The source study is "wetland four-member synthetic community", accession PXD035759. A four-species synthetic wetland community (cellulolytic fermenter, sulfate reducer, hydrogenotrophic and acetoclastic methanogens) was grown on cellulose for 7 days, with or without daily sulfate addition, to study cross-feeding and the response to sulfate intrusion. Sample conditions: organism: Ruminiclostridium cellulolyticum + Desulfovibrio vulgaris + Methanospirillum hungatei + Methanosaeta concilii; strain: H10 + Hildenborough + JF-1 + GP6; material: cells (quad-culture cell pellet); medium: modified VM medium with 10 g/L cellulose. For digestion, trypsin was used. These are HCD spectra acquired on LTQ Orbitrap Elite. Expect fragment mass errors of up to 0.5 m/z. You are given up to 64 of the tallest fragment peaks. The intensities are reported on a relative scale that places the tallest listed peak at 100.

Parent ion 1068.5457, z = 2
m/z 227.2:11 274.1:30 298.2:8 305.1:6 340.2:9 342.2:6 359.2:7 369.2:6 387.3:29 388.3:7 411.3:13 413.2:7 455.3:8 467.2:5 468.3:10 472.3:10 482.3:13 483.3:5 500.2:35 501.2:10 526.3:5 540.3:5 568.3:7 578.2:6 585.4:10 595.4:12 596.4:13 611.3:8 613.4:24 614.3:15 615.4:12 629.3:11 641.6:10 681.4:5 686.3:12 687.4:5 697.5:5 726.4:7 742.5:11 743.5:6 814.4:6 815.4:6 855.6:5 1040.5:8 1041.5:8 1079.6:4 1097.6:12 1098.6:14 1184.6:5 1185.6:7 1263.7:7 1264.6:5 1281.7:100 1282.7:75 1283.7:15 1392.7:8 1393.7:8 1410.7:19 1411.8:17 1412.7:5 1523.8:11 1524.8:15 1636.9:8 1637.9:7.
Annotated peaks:
305.1	y3
468.3	y4
615.4	y5
686.3	y6
1040.5	y10
1097.6	y11
1184.6	y12
1281.7	y13
641.6	y13++
1410.7	y14
1523.8	y15
1636.9	y16
274.1	b3
387.3	b4
500.2	b5
613.4	b6
726.4	b7
855.6	b8
540.3	y11-H2O++
1263.7	y13-H2O
1392.7	y14-H2O
369.2	b4-H2O
482.3	b5-H2O
595.4	b6-H2O
596.4	b6-NH3
359.2	a4
472.3	a5
585.4	a6
388.3	b4 M+1
501.2	b5 M+1
687.4	y6 M+1
1282.7	y13 M+1
1411.8	y14 M+1
1637.9	y16 M+1
Sequence: SDALLLLEPSGPGAEAFYTGK
P(correct): 99%
Monoisotopic mass: 2135.0787 Da; Precursor error: -0.8 ppm; Bonds covered: 13 of 20; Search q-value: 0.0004; Protein match: TPR/glycosyl transferase domain-containing protein (Ccel_2930, B8I8C4); Taxon: Ruminiclostridium cellulolyticum